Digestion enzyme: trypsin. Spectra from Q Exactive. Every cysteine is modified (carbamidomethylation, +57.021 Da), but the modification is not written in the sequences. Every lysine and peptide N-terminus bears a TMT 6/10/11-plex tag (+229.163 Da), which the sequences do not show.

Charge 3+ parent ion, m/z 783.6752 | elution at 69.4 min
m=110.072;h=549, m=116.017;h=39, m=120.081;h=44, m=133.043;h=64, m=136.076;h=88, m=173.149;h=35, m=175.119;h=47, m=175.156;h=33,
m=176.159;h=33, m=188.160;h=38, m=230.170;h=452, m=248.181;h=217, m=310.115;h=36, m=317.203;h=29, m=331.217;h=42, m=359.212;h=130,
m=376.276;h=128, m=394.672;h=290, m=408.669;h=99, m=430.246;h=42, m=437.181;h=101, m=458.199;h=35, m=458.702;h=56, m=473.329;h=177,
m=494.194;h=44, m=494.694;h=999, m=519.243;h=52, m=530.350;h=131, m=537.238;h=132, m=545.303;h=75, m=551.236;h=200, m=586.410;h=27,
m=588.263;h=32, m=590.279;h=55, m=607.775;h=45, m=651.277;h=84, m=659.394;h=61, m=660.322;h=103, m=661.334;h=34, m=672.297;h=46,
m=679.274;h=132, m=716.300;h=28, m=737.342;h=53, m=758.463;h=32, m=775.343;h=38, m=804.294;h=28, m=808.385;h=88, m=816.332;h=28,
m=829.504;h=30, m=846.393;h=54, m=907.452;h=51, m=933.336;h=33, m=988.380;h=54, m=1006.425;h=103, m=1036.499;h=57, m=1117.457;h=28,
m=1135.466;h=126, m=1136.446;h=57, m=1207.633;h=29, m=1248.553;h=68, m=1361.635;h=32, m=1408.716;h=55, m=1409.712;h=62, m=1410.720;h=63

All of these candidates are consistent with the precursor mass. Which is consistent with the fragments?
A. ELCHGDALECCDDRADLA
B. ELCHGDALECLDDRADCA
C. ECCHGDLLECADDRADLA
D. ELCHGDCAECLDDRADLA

ECCHGDLLECADDRADLA, option C.

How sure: 0.99
What each peak is: 110.072 -> imm. H; 133.043 -> imm. C(cam); 230.170 -> cleaved tag; 310.115 -> int(HGD); 331.217 -> a1; 359.212 -> b1; 408.669 -> b4^2; 437.181 -> b5^2; 458.199 -> int(ADDR); 494.694 -> b6^2; 519.243 -> b2; 545.303 -> y5; 551.236 -> b7^2; 607.775 -> b8^2; 651.277 -> a3; 672.297 -> b9^2; 679.274 -> b3; 816.332 -> b4; 846.393 -> y8; 988.380 -> b6; 1006.425 -> y9; 1117.457 -> y10-H2O; 1135.466 -> y10; 1248.553 -> y11; 1361.635 -> y12